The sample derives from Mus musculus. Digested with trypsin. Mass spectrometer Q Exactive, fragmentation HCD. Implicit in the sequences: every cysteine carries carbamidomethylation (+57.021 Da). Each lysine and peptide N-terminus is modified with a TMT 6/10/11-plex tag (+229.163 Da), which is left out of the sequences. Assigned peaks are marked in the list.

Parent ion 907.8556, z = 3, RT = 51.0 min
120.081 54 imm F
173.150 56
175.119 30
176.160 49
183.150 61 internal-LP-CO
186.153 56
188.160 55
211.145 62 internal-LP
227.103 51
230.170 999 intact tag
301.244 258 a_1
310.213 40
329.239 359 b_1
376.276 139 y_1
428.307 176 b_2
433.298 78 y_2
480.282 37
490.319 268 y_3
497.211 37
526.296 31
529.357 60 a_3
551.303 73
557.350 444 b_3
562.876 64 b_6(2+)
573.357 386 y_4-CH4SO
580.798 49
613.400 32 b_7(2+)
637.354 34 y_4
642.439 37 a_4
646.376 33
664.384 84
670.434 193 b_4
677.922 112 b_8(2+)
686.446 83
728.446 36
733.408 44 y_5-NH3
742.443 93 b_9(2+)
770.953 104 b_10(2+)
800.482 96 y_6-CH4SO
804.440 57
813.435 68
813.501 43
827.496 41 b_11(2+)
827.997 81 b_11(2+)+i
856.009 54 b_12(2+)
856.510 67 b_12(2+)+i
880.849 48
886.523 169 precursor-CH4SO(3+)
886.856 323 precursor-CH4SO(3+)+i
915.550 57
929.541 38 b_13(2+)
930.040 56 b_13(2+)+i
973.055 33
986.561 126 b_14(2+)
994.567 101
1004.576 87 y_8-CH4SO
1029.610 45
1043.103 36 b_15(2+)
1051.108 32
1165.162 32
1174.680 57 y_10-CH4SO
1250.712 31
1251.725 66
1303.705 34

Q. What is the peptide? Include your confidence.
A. VVELPKTEEGLGFNIM[Oxidation]GGK
Match confidence: 0.99

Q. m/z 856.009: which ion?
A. The identity of the m/z 856.009 peak is b_12(2+): the first 12 residues (VVELPKTEEGLG), charge 2+.

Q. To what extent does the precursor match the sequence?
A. Calculation gives m/z 907.8537, hence an error of +2.1 ppm.

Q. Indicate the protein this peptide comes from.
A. Protein lin-7 homolog C (Lin7c, O88952), residues 93 to 111.

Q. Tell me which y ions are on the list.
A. y1, y2, y3 and y4.